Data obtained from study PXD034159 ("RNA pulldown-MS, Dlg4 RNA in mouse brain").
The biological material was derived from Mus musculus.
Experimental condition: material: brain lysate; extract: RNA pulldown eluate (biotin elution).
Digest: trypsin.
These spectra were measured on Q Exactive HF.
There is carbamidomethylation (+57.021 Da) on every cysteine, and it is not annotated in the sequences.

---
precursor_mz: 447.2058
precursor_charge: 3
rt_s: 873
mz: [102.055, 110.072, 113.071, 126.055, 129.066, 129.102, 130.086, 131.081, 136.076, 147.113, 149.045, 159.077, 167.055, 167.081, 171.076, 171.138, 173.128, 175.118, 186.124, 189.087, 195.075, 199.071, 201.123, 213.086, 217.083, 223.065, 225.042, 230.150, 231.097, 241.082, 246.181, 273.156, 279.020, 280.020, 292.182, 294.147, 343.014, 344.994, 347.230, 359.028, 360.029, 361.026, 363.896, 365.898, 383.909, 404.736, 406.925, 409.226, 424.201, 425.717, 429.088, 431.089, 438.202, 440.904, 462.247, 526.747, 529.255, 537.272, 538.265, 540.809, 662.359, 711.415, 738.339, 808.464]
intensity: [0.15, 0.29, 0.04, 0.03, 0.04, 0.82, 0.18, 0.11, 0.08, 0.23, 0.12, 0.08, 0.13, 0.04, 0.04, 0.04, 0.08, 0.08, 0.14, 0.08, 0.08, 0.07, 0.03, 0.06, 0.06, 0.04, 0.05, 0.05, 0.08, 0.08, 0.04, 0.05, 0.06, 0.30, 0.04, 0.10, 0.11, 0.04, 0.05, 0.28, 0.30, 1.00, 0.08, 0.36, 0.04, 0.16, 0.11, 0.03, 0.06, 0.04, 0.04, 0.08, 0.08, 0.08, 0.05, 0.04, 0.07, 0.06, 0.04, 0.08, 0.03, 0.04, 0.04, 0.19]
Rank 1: ASESDAEIKDM(+15.99)K
Estimated probability: 90%
Molecular formula: C53H90N14O24S | Theoretical neutral mass: 1338.5973 Da | Mass error: -1.3 ppm | Matched intensity: 25% | Cleavages seen: 6 of 11 | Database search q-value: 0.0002 | Protein match: Cytospin-B (Specc1, Q5SXY1) | Position in protein: 651-662 | Stretches of unproven order: A1-S2, S4-D5, A6-I8, K9-D10
Ion assignments:
| m/z | ion |
|---|---|
| 102.055 | Imm-E |
| 129.102 | y1-H2O |
| 130.086 | y1-NH3 |
| 131.081 | a2 |
| 147.113 | y1 |
| 159.077 | b2 |
| 230.150 | y2-CH4SO |
| 294.147 | y2 |
| 425.717 | y7 2+ |
| 526.747 | y9 2+ |
| 537.272 | y4 |